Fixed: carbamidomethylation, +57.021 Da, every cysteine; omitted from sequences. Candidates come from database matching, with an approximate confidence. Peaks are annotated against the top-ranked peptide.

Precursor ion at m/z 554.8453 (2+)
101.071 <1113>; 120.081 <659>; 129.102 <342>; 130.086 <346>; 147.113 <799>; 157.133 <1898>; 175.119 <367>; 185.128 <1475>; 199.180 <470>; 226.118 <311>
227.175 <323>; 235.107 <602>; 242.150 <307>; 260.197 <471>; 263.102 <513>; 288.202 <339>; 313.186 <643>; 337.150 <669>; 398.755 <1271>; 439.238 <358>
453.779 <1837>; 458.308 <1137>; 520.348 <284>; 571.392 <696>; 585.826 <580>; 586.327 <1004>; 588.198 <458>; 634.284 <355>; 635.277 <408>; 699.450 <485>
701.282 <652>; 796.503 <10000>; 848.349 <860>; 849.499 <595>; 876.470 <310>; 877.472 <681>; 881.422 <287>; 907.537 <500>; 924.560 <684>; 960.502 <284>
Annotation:
imm. Q: 101.071
a2: 157.133
y1: 175.119
b2: 185.128
IL-CO internal: 199.180
QP internal: 226.118
IL internal: 227.175
LQ internal: 242.150
y2: 288.202
b3: 313.186
y7²⁺: 398.755
y4: 458.308
y5: 571.392
y6: 699.450
y7: 796.503
y8-NH3: 907.537
y8: 924.560
Top candidate: ALQPQLGILR
Certainty: confident
Modifications: none
Molecular formula: C50H89N15O13
Calculated monoisotopic mass: 1107.6764 Da
Precursor error: -0.3 ppm
Cleavages seen: 7 of 9
Order taken from the database: A1-L2, G7-I8

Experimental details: Fragmentation type: HCD. These are synthetic peptides, not a digest.